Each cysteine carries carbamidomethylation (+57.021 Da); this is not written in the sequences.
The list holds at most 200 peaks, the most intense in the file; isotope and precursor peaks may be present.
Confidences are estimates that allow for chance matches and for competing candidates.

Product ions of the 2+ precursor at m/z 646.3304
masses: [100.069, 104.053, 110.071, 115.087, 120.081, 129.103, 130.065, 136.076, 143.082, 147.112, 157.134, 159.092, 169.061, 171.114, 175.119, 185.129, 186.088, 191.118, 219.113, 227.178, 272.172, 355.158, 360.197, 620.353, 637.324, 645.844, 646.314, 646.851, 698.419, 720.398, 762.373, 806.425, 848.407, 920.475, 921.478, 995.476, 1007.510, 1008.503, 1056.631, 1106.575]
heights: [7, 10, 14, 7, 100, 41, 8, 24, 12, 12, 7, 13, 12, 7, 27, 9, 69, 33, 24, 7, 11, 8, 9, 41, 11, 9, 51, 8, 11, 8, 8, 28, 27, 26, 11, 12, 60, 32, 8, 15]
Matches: {"GQVSNWFINAR": "very high"}
Formula: C58H86N18O16
Mass error: -0.5 ppm
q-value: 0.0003
Observed mass: 1290.646 Da
Order not fixed by the main ion series: G1-Q2, F7-I8, N9-A10
Interpreted peaks: 175.12 [y1], 360.20 [y3], 620.35 [y5], 806.43 [y6], 920.48 [y7], 1007.51 [y8], 1106.58 [y9], 186.09 [b2], 169.06 [b2-NH3], 355.16 [b4-NH3], 637.32 [precursor-H2O 2+], 120.08 [imm. F], 159.09 [imm. W], 921.48 [y7 iso1]

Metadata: Protease used: trypsin. Mass spectrometer used: Q Exactive.